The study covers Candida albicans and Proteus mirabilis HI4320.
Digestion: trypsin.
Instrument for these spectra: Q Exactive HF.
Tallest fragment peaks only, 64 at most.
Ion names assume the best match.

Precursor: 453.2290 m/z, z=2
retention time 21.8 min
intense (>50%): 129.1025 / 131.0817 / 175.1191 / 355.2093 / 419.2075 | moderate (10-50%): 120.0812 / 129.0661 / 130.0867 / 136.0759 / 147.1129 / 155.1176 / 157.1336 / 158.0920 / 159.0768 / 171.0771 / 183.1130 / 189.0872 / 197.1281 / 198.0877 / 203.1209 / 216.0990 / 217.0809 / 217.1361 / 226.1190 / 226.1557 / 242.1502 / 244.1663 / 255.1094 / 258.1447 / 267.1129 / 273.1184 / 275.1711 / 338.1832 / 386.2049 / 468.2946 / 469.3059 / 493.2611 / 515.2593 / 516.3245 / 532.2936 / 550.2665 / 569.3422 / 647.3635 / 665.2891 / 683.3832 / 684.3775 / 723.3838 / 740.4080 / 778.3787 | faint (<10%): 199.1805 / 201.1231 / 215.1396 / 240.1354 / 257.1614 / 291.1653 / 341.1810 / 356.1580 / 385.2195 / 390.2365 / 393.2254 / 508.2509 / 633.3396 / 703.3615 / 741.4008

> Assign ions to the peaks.
y1 = 175.1191, y3 = 419.2075, y4 = 532.2936, y5 = 633.3396, b2 = 159.0768, b3 = 273.1184, y1-17 = 158.0920, y3-64 = 355.2093, y4-64 = 468.2946, y5-64 = 569.3422, y6-64 = 683.3832, y7-64 = 740.4080, b3-18 = 255.1094, b4-18 = 356.1580, a2 = 131.0817, GNTL internal = 386.2049

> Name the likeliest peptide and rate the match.
TGNTLPM(ox)R, near certain

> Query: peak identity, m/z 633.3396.
m/z 633.3396 = y5; the last 5 residues (TLPMR), charge 1+.

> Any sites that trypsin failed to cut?
Zero.